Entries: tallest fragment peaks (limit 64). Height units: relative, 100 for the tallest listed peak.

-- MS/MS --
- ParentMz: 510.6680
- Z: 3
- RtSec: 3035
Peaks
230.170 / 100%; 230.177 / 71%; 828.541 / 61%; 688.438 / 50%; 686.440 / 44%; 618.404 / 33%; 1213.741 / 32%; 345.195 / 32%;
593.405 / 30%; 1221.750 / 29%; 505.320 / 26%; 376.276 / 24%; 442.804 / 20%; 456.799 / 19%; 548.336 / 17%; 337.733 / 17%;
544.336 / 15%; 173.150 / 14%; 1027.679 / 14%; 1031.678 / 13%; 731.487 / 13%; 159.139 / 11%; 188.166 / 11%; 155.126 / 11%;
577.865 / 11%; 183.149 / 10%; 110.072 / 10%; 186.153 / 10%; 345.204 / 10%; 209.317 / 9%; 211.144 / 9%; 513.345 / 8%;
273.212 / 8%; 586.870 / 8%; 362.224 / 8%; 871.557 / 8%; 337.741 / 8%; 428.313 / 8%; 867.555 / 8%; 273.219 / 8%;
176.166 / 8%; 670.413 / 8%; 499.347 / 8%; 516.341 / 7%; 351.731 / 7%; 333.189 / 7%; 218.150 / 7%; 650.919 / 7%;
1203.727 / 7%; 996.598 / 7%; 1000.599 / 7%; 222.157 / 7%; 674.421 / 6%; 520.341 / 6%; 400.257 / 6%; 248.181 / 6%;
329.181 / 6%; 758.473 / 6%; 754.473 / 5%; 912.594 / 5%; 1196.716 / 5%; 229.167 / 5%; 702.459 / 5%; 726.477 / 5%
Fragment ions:
230.170: cleaved tag
345.195: b1
351.731: b2++
376.276: y1
400.257: b3++
456.799: b4++
505.320: y2
513.345: b5++
577.865: b6++
593.405: y6++
618.404: y3
702.459: b2
731.487: y4
828.541: y5
912.594: b4
Interpretation: (tmt)-DK(tmt)PLLEK(tmt) 70%
Precursor neutral mass: 1528.982 Da

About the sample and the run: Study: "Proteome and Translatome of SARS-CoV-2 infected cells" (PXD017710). Material from Homo sapiens was analysed. Recorded for this sample: run type: fraction series; material: cells; fraction: 5. enzyme=trypsin. Acquisition details: instrument Q Exactive HF, fragmentation HCD.